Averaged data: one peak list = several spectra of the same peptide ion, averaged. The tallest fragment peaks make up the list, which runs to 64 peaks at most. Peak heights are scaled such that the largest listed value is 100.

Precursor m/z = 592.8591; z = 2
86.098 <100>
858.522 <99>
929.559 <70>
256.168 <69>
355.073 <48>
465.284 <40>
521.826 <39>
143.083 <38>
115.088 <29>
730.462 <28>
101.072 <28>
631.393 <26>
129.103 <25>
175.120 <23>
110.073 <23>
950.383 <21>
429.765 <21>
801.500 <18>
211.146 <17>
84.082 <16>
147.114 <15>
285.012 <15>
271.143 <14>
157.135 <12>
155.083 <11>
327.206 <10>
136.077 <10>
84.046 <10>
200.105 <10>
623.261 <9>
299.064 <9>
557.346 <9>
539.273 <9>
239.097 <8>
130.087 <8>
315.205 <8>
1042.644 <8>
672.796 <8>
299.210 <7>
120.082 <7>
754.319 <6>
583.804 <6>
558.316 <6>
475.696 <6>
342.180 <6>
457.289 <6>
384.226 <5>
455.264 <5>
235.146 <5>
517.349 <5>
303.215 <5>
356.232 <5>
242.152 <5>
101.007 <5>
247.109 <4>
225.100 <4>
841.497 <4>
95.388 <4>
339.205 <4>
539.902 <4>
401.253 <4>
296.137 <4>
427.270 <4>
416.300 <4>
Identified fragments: 84.082 = Imm-K-NH3 | 86.098 = Imm-L/I | 115.088 = a2 | 143.083 = b2 | 175.120 = y1 | 200.105 = int(AGA) | 242.152 = int(LAG) | 256.168 = b3 | 299.210 = a4 | 303.215 = y2 | 327.206 = b4 | 342.180 = int(GAVN) | 356.232 = a5 | 384.226 = b5 | 401.253 = y7^2 | 416.300 = y3 | 427.270 = a6 | 429.765 = y8^2 | 455.264 = b6 | 465.284 = y9^2 | 517.349 = y4 | 521.826 = y10^2 | 557.346 = y11^2 | 631.393 = y5 | 730.462 = y6 | 801.500 = y7 | 841.497 = y8-NH3 | 858.522 = y8 | 929.559 = y9 | 1042.644 = y10
Suggested sequence: AALAGAVNTLKR, firm, 99%
Explained intensity: 65%

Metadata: The sample derives from Escherichia coli. MS/MS fragmentation: HCD.